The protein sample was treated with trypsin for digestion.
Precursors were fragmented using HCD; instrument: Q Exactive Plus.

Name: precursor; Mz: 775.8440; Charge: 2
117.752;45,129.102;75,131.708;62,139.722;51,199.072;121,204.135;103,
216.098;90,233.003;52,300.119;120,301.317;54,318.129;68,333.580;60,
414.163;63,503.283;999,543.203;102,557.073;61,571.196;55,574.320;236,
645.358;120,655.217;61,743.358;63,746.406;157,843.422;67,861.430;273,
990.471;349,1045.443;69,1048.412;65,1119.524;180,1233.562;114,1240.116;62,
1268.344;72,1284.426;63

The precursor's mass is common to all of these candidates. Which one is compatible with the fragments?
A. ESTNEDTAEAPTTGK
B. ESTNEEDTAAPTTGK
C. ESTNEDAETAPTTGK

Pick B, ESTNEEDTAAPTTGK.

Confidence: 0.99
Identified fragments:
503.283 y5
990.471 y10
861.430 y9
574.320 y6
1119.524 y11
746.406 y8
199.072 b2-H2O
645.358 y7
300.119 b3-H2O
1233.562 y12
204.135 y2
543.203 b5-H2O
216.098 internal-TN
129.102 y1-H2O
318.129 b3
843.422 y9-H2O
1048.412 b10
414.163 b4-H2O